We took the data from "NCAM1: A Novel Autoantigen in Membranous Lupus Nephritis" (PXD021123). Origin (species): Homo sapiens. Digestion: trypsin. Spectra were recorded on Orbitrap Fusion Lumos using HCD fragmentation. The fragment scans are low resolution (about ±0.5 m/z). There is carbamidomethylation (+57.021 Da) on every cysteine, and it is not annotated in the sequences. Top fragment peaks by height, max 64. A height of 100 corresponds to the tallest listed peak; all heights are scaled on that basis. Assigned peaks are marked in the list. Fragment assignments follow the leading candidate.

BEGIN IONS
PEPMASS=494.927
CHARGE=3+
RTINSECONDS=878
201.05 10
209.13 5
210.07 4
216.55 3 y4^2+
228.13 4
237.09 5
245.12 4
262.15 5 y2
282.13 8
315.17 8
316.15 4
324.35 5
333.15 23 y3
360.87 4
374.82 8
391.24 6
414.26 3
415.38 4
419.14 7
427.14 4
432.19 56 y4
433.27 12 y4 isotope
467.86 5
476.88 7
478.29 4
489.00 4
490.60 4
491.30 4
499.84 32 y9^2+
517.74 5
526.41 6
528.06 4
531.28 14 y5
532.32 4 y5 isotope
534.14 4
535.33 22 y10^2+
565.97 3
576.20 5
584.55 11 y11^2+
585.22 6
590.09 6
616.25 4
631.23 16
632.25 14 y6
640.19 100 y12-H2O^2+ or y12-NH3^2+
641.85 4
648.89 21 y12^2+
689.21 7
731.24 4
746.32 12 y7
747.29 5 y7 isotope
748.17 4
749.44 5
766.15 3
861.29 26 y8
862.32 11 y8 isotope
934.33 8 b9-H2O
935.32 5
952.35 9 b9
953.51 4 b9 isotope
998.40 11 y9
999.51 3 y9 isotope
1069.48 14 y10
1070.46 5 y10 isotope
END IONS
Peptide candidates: {"SVQVAHDNTVVASR": 0.99}
PTMs: none
Calculated mass: 1481.7587 Da
Bonds covered: 11 of 13
Protein: Secretory phospholipase A2 receptor (PLA2R1, Q13018)
Measured neutral mass: 1481.759 Da
Stretches of unproven order: S1-V2, S13-R14